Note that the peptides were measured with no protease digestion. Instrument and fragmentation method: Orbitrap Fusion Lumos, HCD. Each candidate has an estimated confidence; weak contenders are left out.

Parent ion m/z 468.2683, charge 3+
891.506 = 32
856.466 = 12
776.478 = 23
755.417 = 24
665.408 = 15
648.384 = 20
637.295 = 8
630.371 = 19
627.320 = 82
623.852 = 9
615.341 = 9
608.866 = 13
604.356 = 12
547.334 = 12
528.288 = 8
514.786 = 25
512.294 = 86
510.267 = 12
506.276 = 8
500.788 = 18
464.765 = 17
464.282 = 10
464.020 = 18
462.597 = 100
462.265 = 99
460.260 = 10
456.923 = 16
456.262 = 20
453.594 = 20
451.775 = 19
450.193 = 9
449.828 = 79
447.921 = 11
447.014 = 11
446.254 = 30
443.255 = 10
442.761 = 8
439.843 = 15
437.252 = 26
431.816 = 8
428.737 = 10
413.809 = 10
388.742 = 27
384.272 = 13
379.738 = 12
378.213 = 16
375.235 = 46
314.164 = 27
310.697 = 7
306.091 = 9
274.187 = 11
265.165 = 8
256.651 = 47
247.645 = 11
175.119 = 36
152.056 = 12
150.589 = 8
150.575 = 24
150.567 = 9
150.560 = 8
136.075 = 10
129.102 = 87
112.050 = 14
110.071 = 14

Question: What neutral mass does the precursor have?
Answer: 1401.783 Da, found by subtracting 1.00728 from the m/z and multiplying the difference by 3.

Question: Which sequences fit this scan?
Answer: RVKYTKDHTVR, probability 0.99

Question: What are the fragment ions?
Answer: parent-NH3 3+ (462.597), parent-H2O 3+ (462.265), y4 (512.294), y5 (627.320), y4 2+ (256.651), y3 (375.235), y1 (175.119), b7 (891.506), b7 2+ (446.254), y5 2+ (314.164), b6 2+ (388.742), b7-H2O 2+ (437.252), b8 2+ (514.786), y6 (755.417), b6 (776.478), b5 (648.384), b5-H2O (630.371), y6 2+ (378.213), H immonium (110.071), b3 (384.272), y8 2+ (510.267), b4 (547.334), y7 (856.466), b6-H2O 2+ (379.738), y2 (274.187), y4-H2O 2+ (247.645), Y immonium (136.075), y7 2+ (428.737), y10-NH3 2+ (615.341), y10 2+ (623.852), b8-NH3 2+ (506.276), b4-H2O 2+ (265.165)

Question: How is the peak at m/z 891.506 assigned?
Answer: Ion b7 is the peak at m/z 891.506: the first 7 residues (RVKYTKD), charge 1+.